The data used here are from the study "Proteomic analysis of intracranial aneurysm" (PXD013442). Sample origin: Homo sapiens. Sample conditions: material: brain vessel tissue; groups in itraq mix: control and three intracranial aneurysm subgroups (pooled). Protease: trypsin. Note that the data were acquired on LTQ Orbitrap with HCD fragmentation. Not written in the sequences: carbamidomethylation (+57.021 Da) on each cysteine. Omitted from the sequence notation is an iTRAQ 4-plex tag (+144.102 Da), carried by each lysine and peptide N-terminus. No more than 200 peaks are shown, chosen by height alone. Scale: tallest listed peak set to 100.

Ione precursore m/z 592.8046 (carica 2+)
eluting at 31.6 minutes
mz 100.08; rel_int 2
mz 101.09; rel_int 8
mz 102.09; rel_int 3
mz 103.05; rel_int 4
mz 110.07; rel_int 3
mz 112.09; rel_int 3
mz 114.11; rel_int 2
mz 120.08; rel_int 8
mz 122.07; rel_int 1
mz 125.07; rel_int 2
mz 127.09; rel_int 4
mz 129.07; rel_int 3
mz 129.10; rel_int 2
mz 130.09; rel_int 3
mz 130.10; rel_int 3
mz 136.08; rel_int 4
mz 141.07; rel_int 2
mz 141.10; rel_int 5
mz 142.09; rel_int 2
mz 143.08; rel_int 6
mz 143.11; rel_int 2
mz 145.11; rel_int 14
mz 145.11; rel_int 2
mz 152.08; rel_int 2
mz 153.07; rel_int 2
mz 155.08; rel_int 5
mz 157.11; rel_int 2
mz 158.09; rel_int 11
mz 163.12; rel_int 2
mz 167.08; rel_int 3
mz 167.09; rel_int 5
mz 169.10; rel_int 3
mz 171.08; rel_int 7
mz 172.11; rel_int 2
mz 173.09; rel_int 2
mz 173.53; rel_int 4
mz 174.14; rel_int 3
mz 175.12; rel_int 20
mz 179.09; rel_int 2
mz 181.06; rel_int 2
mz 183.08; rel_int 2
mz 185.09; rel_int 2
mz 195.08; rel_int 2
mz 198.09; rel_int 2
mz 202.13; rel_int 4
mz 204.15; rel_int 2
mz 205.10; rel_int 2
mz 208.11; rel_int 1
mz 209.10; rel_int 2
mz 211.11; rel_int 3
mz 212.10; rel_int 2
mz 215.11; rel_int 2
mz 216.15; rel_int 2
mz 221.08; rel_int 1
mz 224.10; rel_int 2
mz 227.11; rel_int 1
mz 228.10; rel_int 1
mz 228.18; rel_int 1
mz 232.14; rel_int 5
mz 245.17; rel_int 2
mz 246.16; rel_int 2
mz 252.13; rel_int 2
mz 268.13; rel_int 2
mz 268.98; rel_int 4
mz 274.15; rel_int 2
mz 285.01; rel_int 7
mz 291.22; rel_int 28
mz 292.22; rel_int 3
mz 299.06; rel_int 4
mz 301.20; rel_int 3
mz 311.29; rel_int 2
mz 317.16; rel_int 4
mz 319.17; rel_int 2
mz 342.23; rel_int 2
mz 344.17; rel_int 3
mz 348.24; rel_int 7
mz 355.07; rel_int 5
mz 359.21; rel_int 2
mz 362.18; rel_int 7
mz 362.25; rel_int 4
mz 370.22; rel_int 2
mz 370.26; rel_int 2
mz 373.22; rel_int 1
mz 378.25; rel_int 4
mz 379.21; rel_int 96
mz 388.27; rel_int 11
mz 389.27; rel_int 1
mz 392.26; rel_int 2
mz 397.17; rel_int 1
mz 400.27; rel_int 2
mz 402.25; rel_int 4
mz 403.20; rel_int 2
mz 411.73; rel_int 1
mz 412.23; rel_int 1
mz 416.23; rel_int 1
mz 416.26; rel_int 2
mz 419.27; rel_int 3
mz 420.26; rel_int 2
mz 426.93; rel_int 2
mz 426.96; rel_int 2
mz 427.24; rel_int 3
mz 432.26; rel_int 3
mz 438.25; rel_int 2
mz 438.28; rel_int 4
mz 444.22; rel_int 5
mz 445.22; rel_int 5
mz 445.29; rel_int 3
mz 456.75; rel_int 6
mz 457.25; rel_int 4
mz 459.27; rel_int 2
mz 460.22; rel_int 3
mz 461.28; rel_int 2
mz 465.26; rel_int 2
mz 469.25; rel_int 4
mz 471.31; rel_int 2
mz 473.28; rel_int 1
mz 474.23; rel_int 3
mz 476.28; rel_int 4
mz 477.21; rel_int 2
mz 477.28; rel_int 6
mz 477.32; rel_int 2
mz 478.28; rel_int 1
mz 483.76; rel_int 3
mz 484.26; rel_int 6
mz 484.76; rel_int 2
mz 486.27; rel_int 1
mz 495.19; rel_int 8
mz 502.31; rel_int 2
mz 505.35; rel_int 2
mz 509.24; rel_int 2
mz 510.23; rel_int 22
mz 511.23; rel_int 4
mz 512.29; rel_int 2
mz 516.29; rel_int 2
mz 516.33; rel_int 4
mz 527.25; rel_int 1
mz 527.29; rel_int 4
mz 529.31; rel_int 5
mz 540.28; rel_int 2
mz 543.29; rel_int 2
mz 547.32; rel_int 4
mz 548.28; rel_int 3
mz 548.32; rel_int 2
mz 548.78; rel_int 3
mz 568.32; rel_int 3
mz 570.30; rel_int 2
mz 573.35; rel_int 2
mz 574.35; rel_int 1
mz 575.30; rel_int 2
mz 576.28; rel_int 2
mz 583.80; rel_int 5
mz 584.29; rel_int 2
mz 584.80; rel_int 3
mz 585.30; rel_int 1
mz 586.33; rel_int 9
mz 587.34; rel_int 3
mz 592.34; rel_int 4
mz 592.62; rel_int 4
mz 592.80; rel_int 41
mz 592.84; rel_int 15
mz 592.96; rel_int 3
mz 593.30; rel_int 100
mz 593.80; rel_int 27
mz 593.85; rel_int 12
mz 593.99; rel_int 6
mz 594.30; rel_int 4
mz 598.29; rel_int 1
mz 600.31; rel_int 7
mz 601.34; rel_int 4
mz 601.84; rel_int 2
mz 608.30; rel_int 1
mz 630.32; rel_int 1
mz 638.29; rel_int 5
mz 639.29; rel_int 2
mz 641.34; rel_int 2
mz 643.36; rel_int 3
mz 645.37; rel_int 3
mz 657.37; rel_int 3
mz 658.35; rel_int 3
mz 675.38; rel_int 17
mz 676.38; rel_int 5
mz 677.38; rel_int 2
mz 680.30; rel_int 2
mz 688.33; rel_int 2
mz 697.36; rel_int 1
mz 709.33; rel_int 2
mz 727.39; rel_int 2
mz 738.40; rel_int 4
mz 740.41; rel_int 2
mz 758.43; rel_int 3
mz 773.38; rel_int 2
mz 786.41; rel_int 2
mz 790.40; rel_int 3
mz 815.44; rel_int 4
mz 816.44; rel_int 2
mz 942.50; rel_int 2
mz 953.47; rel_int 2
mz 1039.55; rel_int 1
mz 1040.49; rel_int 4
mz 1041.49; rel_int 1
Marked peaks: 175.12 [y1], 476.28 [y4], 547.32 [y5], 675.38 [y6], 790.40 [y7], 953.47 [y8], 232.14 [b1], 510.23 [b3], 638.29 [b4], 709.33 [b5], 157.11 [y1-H2O], 158.09 [y1-NH3], 529.31 [y5-H2O], 657.37 [y6-H2O], 658.35 [y6-NH3], 773.38 [y7-NH3], 204.15 [a1], 583.80 [parent-H2O^2], 584.29 [parent-NH3^2], 112.09 [immonium R-NH3], 136.08 [immonium Y], 145.11 [tag ion], 114.11 [tag reporter], 511.23 [b3 iso1], 548.32 [y5 iso1], 639.29 [b4 iso1], 676.38 [y6 iso1], 677.38 [y6 iso2]
Call: SYDQATSLR
Certainty: near certain
Alternative assignments: none found
Mods: only the fixed ones | Theoretical neutral mass: 1183.5955 Da | Explained intensity: 16% | Bonds covered: 6 of 8 | From protein: Carbonic anhydrase 2 (CA2, P00918) | Location: 50-58 | Species: Homo sapiens | Precursor neutral mass: 1183.595 Da